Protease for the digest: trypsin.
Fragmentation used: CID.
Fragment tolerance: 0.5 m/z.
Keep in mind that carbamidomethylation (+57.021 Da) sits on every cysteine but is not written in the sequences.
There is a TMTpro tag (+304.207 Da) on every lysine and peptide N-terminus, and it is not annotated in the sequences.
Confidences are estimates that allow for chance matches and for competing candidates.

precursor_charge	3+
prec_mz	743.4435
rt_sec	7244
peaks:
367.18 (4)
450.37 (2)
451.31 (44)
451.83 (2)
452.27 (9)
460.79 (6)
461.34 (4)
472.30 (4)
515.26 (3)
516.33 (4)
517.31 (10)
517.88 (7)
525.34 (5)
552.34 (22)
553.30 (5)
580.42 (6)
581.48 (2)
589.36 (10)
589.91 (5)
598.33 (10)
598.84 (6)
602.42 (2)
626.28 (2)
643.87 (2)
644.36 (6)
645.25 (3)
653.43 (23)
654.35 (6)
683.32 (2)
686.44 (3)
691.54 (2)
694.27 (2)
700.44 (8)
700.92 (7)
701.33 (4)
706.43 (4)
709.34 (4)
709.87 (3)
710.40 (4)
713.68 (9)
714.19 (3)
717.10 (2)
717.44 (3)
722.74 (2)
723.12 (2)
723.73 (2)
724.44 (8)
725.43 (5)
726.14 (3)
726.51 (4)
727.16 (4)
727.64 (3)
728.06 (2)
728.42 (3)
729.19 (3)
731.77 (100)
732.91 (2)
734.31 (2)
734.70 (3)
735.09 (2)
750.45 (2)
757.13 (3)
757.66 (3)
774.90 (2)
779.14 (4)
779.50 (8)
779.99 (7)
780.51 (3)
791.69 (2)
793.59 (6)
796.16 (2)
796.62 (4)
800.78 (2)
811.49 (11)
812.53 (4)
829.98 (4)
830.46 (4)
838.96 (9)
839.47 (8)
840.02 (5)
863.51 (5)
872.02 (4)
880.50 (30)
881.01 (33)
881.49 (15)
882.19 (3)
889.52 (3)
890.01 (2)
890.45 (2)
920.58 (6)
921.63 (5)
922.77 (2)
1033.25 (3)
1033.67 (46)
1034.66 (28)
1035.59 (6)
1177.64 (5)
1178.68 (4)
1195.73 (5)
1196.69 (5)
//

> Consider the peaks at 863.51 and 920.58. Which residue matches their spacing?
It works out to 57.07, which fits glycine (G) (residue mass 57.02).

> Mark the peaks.
451.31: y1
517.31: b7(2+)
552.34: y2
553.30: y2 M+1
580.42: b2
581.48: b2 M+1
589.36: y9-H2O(2+)
598.33: y9(2+)
653.43: y3
654.35: y3 M+1
700.44: b11-H2O(2+)
706.43: y4-H2O
724.44: y4
725.43: y4 M+1
750.45: b4
811.49: y5
812.53: y5 M+1
838.96: b14(2+)
863.51: b5
880.50: b15-H2O(2+)
920.58: b6
921.63: b6 M+1
1033.67: b7
1034.66: b7 M+1
1195.73: y9

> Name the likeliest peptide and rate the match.
#1 QFLGLGIPSSLSATTK | 99%

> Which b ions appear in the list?
b2, b4, b5, b6, b7 and b14.

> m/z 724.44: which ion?
That's y4 at m/z 724.44, in other words the last 4 residues (ATTK), charge 1+.